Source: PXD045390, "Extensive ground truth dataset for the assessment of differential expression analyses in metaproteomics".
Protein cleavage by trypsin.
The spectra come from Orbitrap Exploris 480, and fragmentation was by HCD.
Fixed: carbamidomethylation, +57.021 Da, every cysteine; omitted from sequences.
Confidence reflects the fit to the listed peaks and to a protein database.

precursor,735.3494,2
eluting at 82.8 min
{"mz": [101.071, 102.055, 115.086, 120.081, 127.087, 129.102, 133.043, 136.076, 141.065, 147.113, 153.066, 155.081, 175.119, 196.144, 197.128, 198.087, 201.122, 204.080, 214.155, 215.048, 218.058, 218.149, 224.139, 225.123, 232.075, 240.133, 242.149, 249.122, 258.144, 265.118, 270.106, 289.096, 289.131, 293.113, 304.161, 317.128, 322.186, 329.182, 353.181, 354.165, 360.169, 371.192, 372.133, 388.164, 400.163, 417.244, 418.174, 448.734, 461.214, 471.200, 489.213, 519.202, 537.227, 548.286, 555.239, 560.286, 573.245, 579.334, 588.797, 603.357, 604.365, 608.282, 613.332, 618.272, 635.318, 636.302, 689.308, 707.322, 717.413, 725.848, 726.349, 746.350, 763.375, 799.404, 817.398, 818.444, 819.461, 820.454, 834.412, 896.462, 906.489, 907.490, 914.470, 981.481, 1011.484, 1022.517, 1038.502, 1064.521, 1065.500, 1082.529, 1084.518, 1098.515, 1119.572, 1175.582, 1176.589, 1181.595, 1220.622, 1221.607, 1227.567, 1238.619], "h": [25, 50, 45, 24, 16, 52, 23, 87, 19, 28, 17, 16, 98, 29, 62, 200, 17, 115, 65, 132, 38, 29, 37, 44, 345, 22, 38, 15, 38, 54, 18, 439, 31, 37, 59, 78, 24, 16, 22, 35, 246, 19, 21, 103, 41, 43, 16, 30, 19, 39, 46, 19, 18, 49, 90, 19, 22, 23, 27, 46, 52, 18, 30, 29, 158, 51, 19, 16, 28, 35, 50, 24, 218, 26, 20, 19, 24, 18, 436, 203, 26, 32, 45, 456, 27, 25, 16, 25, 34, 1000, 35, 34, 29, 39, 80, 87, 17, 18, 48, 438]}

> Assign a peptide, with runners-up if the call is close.
ACGVTFAQSMIER
Match confidence: confident, 99%
Competing matches: none

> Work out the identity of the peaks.
175.119  y1
304.161  y2
417.244  y3
548.286  y4
635.318  y5
763.375  y6
834.412  y7
981.481  y8
1082.529  y9
1181.595  y10
1238.619  y11
232.075  b2
289.096  b3
388.164  b4
489.213  b5
707.322  b7
746.350  y6-NH3
1064.521  y9-H2O
1065.500  y9-NH3
471.200  b5-H2O
618.272  b6-H2O
689.308  b7-H2O
204.080  a2
360.169  a4
461.214  a5
201.122  VT internal
218.058  CG internal
240.133  GVT-H2O internal
249.122  TF internal
258.144  GVT internal
317.128  CGV internal
418.174  CGVT internal
101.071  immonium Q
102.055  immonium E
120.081  immonium F
133.043  immonium C(cam)

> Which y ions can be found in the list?
y1, y2, y3, y4, y5, y6, y7, y8, y9, y10 and y11.

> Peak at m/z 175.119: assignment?
m/z 175.119: y1, the last residue (R), charge 1+.